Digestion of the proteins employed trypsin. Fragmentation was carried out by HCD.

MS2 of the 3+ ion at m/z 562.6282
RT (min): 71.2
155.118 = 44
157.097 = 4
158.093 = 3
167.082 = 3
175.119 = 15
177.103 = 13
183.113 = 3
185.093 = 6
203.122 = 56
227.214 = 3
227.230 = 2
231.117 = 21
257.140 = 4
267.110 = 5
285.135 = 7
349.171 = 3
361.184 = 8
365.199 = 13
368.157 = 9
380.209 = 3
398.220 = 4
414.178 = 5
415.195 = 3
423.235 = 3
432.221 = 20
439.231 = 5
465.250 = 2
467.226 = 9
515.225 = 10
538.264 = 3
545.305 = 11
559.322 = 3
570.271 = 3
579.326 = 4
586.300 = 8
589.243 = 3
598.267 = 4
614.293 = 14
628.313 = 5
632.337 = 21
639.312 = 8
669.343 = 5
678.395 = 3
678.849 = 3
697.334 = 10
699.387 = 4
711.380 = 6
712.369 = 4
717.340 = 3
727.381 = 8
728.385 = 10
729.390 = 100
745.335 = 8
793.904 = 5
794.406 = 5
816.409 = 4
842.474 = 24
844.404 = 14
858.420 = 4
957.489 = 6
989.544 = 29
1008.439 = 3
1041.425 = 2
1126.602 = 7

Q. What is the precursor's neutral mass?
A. The value is 1684.863 Da, the product of (m/z − 1.00728) and 3.

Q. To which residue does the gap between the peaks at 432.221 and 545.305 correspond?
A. Peak-to-peak difference 113.084; matches leucine or isoleucine (L/I), residue mass 113.084.

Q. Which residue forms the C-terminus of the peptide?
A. Arginine, symbol R.

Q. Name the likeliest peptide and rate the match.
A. VMVTEHFIPSIAGER
Confidence: confident
Runners-up: nothing close

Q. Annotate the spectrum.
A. y7 = 729.390; a2 = 203.122; y9 = 989.544; y8 = 842.474; b2 = 231.117; y6 = 632.337; y4 = 432.221; y1 = 175.119; b7 = 844.404; y7^2 = 365.199; y5 = 545.305; y13^2 = 728.385; b6 = 697.334; internal TEHF = 515.225; internal VTEH = 467.226; internal TEH = 368.157; y3 = 361.184; y10 = 1126.602; internal HF = 285.135; b8 = 957.489; y7-18 = 711.380; internal PS = 185.093; y14^2 isotope = 794.406; internal EHF = 414.178; y14^2 = 793.904; internal EH = 267.110; a6 = 669.343; y7-17 = 712.369; internal HFI = 398.220; a7 = 816.409; internal HF-28 = 257.140; internal PS-28 = 157.097; y12^2 = 678.849; b6^2 = 349.171; y1-17 = 158.093; internal PS-18 = 167.082; y4-17 = 415.195

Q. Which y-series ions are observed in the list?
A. y1, y3, y4, y5, y6, y7, y8, y9, y10, y12, y13 and y14.

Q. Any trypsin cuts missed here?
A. Missed sites: 0.